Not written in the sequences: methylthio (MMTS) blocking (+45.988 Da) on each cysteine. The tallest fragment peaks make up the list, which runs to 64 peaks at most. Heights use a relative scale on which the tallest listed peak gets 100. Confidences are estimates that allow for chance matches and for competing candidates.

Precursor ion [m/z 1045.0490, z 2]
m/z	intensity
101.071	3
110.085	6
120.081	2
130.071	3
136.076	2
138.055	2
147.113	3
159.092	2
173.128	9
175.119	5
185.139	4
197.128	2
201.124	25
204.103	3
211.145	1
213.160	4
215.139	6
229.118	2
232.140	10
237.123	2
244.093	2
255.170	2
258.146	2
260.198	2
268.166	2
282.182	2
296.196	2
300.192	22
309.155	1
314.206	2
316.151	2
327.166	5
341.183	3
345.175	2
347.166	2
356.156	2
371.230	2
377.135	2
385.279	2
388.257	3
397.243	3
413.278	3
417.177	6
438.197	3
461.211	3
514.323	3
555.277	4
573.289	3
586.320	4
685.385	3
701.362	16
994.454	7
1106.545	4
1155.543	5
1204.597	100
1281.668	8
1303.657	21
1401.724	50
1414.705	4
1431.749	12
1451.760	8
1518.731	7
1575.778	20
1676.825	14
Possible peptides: {"TVVLTGSQVPIYELQNDGR": 0.99}
Calculated monoisotopic mass: 2088.0851 Da | Error: -0.8 ppm | Intensity explained: 59% | Source protein: 60 kDa lysophospholipase (ASPG, A0A8V0YWN3) | Position in protein: 165-183 | Organism: Gallus gallus | Measured neutral mass: 2088.083 Da | Order not shown by the fragments: T1-V2, G6-Q8, P10-I11, Y12-Q15
Peak labels: 175.119 = y1, 232.140 = y2, 347.166 = y3, 461.211 = y4, 994.454 = y8, 1204.597 = y10, 1303.657 = y11, 1575.778 = y14, 1676.825 = y15, 201.124 = b2, 300.192 = b3, 413.278 = b4, 514.323 = b5, 1414.705 = y12-NH3, 282.182 = b3-H2O, 173.128 = a2, 385.279 = a4, 197.128 = int(VP), 211.145 = int(PI), 213.160 = int(VL), 215.139 = int(LT), 296.196 = int(VLT-H2O), 314.206 = int(VLT), 371.230 = int(VLTG), 101.071 = Imm-Q, 136.076 = Imm-Y

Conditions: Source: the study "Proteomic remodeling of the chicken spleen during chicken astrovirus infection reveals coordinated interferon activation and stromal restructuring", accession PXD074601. Species: Gallus gallus. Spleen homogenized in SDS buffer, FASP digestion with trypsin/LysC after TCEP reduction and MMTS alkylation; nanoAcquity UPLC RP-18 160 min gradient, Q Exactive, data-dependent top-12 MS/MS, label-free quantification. Experimental condition: strain: specific-pathogen-free White Leghorn; material: spleen; time: 4 days post-infection. Peptides were generated by digestion with trypsin. What were the spectra measured on? Q Exactive.